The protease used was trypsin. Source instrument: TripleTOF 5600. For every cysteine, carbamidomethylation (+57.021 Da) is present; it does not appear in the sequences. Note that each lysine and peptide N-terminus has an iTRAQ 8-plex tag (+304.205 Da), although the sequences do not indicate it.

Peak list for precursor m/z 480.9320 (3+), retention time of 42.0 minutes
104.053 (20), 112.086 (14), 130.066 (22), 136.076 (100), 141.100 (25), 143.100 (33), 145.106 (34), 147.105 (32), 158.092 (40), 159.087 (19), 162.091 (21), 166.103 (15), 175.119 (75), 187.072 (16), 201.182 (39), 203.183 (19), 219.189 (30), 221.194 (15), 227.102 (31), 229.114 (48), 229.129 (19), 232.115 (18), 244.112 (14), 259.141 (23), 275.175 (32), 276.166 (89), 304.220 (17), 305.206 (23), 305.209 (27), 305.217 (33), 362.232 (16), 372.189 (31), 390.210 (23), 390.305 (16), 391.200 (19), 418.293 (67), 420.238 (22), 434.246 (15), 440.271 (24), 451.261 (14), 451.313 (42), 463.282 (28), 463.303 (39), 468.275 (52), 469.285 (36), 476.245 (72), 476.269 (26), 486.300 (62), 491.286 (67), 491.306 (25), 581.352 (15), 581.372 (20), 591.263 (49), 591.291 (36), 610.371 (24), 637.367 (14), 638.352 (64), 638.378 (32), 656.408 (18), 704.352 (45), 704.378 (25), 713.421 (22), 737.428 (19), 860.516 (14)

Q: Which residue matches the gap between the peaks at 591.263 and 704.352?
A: Subtraction gives 113.089, which matches the residue mass of leucine or isoleucine (L/I) (113.084).

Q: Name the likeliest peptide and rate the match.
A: WFVLDAETR (99%)

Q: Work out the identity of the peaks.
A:
112.09 R-17 immonium
158.09 y1-17
175.12 y1
259.14 y2-17
276.17 y2
305.21 intact tag
463.30 a1
476.25 y4
491.29 b1
591.26 y5
610.37 a2
638.35 b2
704.35 y6
737.43 b3

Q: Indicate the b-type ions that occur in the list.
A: b1, b2 and b3.

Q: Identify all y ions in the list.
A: y1, y2, y4, y5 and y6.

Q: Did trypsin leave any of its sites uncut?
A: No, none.

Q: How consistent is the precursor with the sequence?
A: The mass error is +1.8 ppm, as the calculated m/z is 480.9311.